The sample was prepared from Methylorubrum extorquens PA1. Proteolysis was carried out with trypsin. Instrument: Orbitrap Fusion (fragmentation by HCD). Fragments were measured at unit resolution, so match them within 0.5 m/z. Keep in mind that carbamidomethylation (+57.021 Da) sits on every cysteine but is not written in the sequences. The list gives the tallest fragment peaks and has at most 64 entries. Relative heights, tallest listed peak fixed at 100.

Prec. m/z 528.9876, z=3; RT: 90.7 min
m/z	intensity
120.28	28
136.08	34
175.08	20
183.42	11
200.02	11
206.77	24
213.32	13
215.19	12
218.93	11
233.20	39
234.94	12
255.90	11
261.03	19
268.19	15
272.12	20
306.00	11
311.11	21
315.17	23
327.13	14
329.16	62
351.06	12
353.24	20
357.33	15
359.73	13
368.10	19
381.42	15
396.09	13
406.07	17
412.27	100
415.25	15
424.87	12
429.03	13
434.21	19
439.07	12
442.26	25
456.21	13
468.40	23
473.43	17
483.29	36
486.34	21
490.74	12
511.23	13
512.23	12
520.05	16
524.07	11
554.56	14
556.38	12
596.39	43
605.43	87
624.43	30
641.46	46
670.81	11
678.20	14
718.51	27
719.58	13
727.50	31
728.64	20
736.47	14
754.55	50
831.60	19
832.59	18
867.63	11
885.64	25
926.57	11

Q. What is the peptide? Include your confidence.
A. VIGQTAAILLYLGPR
Assignment confidence: very strong, 99%

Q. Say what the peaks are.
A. 136.08 = imm(Y), 175.08 = y1, 213.32 = b2, 272.12 = y2, 329.16 = y3, 442.26 = y4, 605.43 = y5, 641.46 = b7, 718.51 = y6, 719.58 = y6 iso1, 736.47 = b8-H2O, 754.55 = b8, 831.60 = y7, 867.63 = b9

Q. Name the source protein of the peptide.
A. Glutathione S-transferase (KEC54_22775, A0AAX3WCN3), residues 70 to 84 (not unique: other genes encoding it, 2).

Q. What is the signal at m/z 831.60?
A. The m/z 831.60 peak is y7, meaning the last 7 residues (LLYLGPR), charge 1+.

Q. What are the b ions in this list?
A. b2, b7, b8 and b9.

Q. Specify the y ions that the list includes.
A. y1, y2, y3, y4, y5, y6 and y7.